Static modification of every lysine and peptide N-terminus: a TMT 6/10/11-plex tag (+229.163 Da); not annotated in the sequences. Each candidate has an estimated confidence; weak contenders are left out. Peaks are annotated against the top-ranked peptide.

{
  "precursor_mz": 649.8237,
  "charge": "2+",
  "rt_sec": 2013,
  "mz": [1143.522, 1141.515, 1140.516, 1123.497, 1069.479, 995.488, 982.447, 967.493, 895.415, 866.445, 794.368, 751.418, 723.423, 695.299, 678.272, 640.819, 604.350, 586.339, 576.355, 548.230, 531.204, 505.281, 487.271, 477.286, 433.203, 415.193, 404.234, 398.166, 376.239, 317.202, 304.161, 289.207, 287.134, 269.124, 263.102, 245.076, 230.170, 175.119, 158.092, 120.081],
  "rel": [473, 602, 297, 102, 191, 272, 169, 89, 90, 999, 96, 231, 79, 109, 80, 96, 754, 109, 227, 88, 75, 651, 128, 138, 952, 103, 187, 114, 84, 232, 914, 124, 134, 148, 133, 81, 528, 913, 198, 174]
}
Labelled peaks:
- imm F, 120.08
- y1-NH3, 158.09
- y1, 175.12
- tag ion, 230.17
- int DE, 245.08
- int FD, 263.10
- y2-NH3, 287.13
- a1, 289.21
- y2, 304.16
- b1, 317.20
- a2, 376.24
- b2, 404.23
- y3-H2O, 415.19
- y3, 433.20
- a3, 477.29
- b3-H2O, 487.27
- b3, 505.28
- y4-NH3, 531.20
- y4, 548.23
- a4, 576.36
- b4-H2O, 586.34
- b4, 604.35
- prec-H2O(2+), 640.82
- y5-NH3, 678.27
- y5, 695.30
- a5, 723.42
- b5, 751.42
- y6, 794.37
- b6, 866.45
- y7, 895.42
- a7, 967.49
- y8, 982.45
- b7, 995.49
Ranking:
1. SSTVFDEER - 0.99
Modifications: only the fixed ones | Formula: C52[13C]4H88N13[15N]O21 | Mass error: -1.9 ppm | Intensity explained: 83% | Backbone bonds with an ion: 8 of 8 | Species: Drosophila melanogaster | Neutral mass: 1297.633 Da

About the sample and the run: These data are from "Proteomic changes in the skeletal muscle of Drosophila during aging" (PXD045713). The material is from Drosophila melanogaster. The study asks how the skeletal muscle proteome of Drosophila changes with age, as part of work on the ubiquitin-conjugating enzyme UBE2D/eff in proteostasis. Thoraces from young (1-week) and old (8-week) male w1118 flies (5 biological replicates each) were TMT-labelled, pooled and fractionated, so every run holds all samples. Sample details: run type: fraction series; strain: w1118; material: thorax (skeletal muscle), male; mixed conditions: age 1 week and 8 weeks; fraction: 1. Enzymatic digestion was performed using trypsin. How were the spectra acquired? On Orbitrap Fusion, using HCD.